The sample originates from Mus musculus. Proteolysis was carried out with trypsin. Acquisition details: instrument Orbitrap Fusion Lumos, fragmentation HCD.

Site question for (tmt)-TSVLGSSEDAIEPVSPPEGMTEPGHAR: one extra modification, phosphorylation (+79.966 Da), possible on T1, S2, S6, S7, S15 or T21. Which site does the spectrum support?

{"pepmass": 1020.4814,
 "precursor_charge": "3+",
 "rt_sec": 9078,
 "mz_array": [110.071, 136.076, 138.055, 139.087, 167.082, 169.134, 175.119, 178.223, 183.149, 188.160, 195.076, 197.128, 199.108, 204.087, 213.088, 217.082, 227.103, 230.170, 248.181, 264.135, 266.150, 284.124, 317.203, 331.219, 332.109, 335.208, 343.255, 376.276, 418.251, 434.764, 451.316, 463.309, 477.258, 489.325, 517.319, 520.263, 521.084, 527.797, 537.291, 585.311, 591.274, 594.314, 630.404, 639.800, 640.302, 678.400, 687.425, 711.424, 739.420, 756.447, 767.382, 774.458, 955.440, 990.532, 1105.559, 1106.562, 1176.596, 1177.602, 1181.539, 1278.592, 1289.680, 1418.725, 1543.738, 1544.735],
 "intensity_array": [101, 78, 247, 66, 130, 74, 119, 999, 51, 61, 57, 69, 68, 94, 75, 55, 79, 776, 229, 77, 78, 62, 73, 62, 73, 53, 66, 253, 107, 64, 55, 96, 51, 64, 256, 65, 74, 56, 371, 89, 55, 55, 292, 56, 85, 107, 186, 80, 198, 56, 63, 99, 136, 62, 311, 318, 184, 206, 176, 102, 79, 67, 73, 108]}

The modification lies on S15, hence (tmt)-TSVLGSSEDAIEPVS(ph)PPEGMTEPGHAR. Judged by y9 at 955.440, y11 at 1181.539 and y12 at 1278.592, the fit is to S15 and not to T21. The modification must be on S15, not on S7, to fit b9 at 1105.559, b10 at 1176.596 and b11 at 1289.680. Looking at b6 at 774.458, b9 at 1105.559 and b10 at 1176.596, the match is with S15, not with S6.

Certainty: firm
Annotated peaks: imm(H) 110.07; y1 175.12; intact tag 230.17; PEG internal 284.12; b1 331.22; SED internal 332.11; b2 418.25; a3 489.33; b3 517.32; y5-NH3 520.26; y5 537.29; y11 2+ 591.27; b4 630.40; y12 2+ 639.80; y12 2+ 13C 640.30; b5 687.43; b6-H2O 756.45; y7 767.38; b6 774.46; y9 955.44; b8 990.53; b9 1105.56; b9 13C 1106.56; b10 1176.60; b10 13C 1177.60; y11 1181.54; y12 1278.59; b11 1289.68; b12 1418.73; y15-H3PO4 1543.74; y15-H3PO4 13C 1544.74